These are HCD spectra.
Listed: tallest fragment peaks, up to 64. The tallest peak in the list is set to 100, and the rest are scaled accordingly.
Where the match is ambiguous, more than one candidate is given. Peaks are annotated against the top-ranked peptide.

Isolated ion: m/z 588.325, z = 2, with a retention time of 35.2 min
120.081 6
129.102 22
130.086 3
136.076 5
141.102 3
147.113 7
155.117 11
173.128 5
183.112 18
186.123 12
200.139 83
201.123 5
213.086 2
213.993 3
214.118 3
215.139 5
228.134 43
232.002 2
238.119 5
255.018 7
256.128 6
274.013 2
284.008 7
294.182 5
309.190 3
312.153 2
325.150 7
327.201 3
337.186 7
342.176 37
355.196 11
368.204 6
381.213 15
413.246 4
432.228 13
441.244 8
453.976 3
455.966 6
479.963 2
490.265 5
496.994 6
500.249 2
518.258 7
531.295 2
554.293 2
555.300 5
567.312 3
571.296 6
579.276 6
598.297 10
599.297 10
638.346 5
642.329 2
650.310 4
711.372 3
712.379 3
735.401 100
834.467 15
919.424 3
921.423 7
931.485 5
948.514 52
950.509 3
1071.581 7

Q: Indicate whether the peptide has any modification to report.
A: No reportable modification.

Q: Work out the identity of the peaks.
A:
- 129.102: y1-H2O
- 130.086: y1-NH3
- 136.076: imm(Y)
- 147.113: y1
- 186.123: int. NV-CO
- 200.139: a2
- 201.123: y2-NH3
- 214.118: int. NV
- 228.134: b2
- 238.119: int. PAS-H2O
- 256.128: int. PAS
- 325.150: b3-NH3
- 327.201: int. INV
- 342.176: b3
- 355.196: int. VPAS
- 368.204: y7^2
- 381.213: y3
- 441.244: b4
- 518.258: int. PASVY
- 567.312: y5
- 638.346: y6
- 735.401: y7
- 834.467: y8
- 931.485: y9-NH3
- 948.514: y9

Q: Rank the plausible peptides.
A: NINVPASVYAK - 99%

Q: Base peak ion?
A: The peak at m/z 735.401 is the ion y7, which here means the last 7 residues (PASVYAK), charge 1+.